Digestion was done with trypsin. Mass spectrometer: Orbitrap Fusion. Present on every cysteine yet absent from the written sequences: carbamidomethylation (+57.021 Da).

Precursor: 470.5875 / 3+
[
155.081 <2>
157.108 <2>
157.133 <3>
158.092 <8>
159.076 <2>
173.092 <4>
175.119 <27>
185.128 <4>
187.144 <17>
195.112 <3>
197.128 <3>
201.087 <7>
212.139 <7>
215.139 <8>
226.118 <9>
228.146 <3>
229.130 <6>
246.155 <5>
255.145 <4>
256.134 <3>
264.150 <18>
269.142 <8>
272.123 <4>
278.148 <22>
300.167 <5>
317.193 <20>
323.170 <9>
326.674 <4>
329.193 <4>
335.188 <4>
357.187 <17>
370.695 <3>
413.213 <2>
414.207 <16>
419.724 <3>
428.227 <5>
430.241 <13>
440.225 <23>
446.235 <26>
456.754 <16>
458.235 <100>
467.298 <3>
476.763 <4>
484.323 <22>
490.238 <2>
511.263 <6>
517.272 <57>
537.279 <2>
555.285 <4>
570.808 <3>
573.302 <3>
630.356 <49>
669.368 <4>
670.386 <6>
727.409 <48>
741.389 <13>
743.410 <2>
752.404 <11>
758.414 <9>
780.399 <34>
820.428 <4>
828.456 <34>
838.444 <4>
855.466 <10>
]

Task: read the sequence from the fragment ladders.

Precursor m/z = 470.5875, charge = 3+, neutral mass = 1408.741 Da.

The y-ion series, read from the C-terminus, with a start of 19.018 (water plus a proton):
y1 175.119: +156.101 = R
y2 246.155: +71.036 = A
y3 317.193: +71.038 = A
y4 446.235: +129.042 = E
y5 517.272: +71.037 = A
y6 630.356: +113.084 = L/I
y7 758.414: +128.058 = Q
y8 855.466: +97.052 = P
Difference between MH+ and the last y ion: 554.28 = a stretch of undetermined residues

Here is the b series, read from the N-terminus and starting from a proton (1.007):
b2 228.146: +227.139 = a mass that would fit A + R, or L/I + N, or Q + V
b3 357.187: +129.041 = E
b4 458.235: +101.048 = T
b5 555.285: +97.050 = P
b7 780.399: +225.114 = a mass that would fit P + Q

What the steps support is [227.139]ETPPQLAEAAR; they leave the rest open. L stands for leucine or isoleucine, which have the same mass.

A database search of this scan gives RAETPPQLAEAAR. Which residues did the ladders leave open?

The gap of 227.139 is RA, calculated 227.138.
Whole peptide: calculated 1408.742 Da, measured 1408.741.

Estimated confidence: near certain, 99%
Interpreted peaks: 458.24: b4 | 517.27: y5 | 630.36: y6 | 780.40: b7 | 175.12: y1 | 446.24: y4 | 440.23: b4-H2O | 278.15: b5++ | 317.19: y3 | 357.19: b3 | 741.39: y7-NH3 | 430.24: a4 | 752.40: a7 | 855.47: y8 | 758.41: y7 | 323.17: internal-PPQ | 226.12: internal-PQ | 269.14: b5-H2O++ | 158.09: y1-NH3 | 201.09: internal-AE | 229.13: y2-NH3 | 300.17: y3-NH3 | 246.16: y2 | 428.23: y4-H2O | 185.13: internal-LA | 838.44: y8-NH3 | 555.29: b5 | 272.12: internal-AEA | 173.09: internal-AE-CO | 326.67: b6++ | 476.76: y9++ | 329.19: a3 | 228.15: b2 | 157.13: internal-LA-CO | 195.11: internal-PP | 419.72: y8-NH3++ | 157.11: y1-H2O | 537.28: b5-H2O
Likely interfering peptide: ITGGEPLVR (2+), giving 215.14: b2 | 484.32: y4 | 670.39: y6 | 727.41: y7 | 828.46: y8